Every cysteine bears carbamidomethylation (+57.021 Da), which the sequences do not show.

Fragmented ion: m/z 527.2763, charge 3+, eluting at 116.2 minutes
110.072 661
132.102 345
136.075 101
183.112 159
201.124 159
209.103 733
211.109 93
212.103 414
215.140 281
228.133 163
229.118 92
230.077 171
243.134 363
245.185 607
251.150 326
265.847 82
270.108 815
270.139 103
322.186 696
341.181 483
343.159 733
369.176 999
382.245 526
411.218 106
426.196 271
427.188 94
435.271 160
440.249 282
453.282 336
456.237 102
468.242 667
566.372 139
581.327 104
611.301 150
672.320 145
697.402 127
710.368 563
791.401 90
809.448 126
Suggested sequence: INDLTDPNMLAHLL [0.99]
Mods: none
Calculated monoisotopic mass: 1578.8076 Da
Precursor mass error: -0.3 ppm
Backbone bonds with an ion: 10 of 13
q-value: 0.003
Species: Streptococcus mutans
Precursor neutral mass: 1578.807 Da
Matched peaks:
110.072 661 immonium H
132.102 345 y1
136.075 101 ?
183.112 159 ?
201.124 159 ?
209.103 733 ?
211.109 93 b2-NH3
212.103 414 ?
215.140 281 ?
228.133 163 b2
229.118 92 ?
230.077 171 ?
243.134 363 ?
245.185 607 y2
251.150 326 ?
265.847 82 ?
270.108 815 ?
270.139 103 ?
322.186 696 internal LAH
341.181 483 ?
343.159 733 b3
369.176 999 ?
382.245 526 y3
411.218 106 ?
426.196 271 ?
427.188 94 ?
435.271 160 y4-H2O
440.249 282 ?
453.282 336 y4
456.237 102 b4
468.242 667 ?
566.372 139 y5
581.327 104 ?
611.301 150 ?
672.320 145 b6
697.402 127 y6
710.368 563 ?
791.401 90 ?
809.448 126 ?

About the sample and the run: The sample comes from Streptococcus mutans serotype C. Conditions of this sample: material: cytoplasmic membrane; medium: Terleckyj defined medium; genotype: sfp deletion. Digest: trypsin. What were the spectra measured on? Q Exactive HF.